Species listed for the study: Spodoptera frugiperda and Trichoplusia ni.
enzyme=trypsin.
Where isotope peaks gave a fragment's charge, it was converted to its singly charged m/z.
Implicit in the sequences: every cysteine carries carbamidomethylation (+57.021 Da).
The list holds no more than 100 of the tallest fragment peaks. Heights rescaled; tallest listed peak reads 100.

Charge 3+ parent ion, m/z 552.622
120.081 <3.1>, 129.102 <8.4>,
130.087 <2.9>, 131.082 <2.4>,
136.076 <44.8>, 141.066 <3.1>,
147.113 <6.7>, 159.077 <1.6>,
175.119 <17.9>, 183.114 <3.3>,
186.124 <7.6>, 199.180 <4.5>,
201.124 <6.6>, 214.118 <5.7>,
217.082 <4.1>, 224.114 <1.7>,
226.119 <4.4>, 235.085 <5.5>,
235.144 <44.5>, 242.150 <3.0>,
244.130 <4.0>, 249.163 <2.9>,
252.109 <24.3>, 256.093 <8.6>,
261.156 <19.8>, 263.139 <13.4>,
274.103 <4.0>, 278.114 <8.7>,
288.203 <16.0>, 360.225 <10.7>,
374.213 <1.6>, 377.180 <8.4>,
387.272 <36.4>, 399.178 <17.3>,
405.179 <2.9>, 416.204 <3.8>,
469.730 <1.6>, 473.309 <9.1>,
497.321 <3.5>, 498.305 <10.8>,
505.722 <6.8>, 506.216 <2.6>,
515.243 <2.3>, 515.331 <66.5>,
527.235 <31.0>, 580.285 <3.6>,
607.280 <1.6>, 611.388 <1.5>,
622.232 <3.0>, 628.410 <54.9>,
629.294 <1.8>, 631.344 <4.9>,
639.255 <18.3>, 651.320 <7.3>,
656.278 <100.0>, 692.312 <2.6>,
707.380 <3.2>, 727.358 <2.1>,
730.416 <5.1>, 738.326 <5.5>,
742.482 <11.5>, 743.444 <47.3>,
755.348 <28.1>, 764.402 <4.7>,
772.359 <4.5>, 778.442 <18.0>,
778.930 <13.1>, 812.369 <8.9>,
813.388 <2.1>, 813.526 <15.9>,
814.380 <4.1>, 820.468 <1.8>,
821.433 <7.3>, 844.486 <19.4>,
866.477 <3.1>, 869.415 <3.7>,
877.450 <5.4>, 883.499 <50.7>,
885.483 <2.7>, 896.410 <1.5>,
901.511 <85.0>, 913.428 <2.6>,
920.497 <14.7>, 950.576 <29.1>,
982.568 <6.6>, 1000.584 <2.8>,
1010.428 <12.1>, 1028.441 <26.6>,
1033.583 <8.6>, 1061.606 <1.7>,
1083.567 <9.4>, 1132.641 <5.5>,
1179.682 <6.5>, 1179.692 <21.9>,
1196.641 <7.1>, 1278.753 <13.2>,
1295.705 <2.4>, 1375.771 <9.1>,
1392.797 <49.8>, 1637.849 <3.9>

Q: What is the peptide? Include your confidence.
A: NHFQEVGTDLQVLR
ID confidence: 99%

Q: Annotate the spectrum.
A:
175.119,y(1)
288.203,y(2)
387.272,y(3)
515.331,y(4)
628.410,y(5)
743.444,y(6)
844.486,y(7)
901.511,y(8)
1000.584,y(9)
252.109,b(2)
399.178,b(3)
527.235,b(4)
656.278,b(5)
755.348,b(6)
812.369,b(7)
1028.441,b(9)
497.321,y(4)-H2O
498.305,y(4)-NH3
611.388,y(5)-NH3
883.499,y(8)-H2O
982.568,y(9)-H2O
235.085,b(2)-NH3
639.255,b(5)-NH3
738.326,b(6)-NH3
1010.428,b(9)-H2O
505.722,b(9)-H2O^2
506.216,b(9)-NH3^2
224.114,a(2)
727.358,a(6)
131.082,internal GT-CO
141.066,internal GT-H2O
159.077,internal GT
217.082,internal TD
242.150,internal LQ
256.093,internal GTD-H2O
274.103,internal GTD
405.179,internal FQE
120.081,immonium F